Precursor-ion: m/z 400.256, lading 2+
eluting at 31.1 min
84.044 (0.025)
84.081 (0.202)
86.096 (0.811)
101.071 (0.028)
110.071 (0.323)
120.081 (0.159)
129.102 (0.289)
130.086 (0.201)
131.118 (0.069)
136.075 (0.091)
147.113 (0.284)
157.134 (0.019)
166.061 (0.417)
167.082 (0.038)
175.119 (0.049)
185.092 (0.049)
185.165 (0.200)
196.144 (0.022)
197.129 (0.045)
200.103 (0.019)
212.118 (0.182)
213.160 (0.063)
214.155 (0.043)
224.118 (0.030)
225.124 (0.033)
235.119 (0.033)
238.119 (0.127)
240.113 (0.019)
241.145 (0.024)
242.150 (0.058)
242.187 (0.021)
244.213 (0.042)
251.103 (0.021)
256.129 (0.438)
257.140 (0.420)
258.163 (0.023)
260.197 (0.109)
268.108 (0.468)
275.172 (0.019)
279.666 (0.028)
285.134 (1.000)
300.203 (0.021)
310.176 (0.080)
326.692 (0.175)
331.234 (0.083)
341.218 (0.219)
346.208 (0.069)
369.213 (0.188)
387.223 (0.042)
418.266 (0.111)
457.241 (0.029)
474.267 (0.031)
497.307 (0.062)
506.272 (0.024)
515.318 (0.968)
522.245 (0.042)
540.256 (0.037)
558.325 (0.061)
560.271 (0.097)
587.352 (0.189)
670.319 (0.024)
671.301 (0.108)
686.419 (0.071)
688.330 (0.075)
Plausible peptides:
* IVLQAQK [99%]
Modifications: none | Matched intensity: 29% | Backbone bonds with an ion: 6 of 6 | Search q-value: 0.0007 | Source protein: Twinfilin (EHI_186770, C4LVP4) | Residues the ladder does not order: none
Ions assigned: 147.113 = y1; 275.172 = y2; 346.208 = y3; 474.267 = y4; 587.352 = y5; 686.419 = y6; 213.160 = b2; 129.102 = y1-H2O; 130.086 = y1-NH3; 457.241 = y4-NH3; 185.165 = a2; 341.218 = internal VLQ; 84.044 = imm(Q-NH3); 84.081 = imm(K-NH3); 86.096 = imm(L/I); 101.071 = imm(Q)

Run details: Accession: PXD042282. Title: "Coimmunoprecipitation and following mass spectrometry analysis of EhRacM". Sample: Entamoeba histolytica HM-1:IMSS. Conditions of this sample: strain: HM-1:IMSS; material: trophozoites; genotype: HA-EhRacM overexpression; treatment: DSP crosslinking; medium: BIS medium; extract: anti-HA co-immunoprecipitation eluate. Proteins were proteolysed with trypsin. Measured on Orbitrap Fusion Lumos.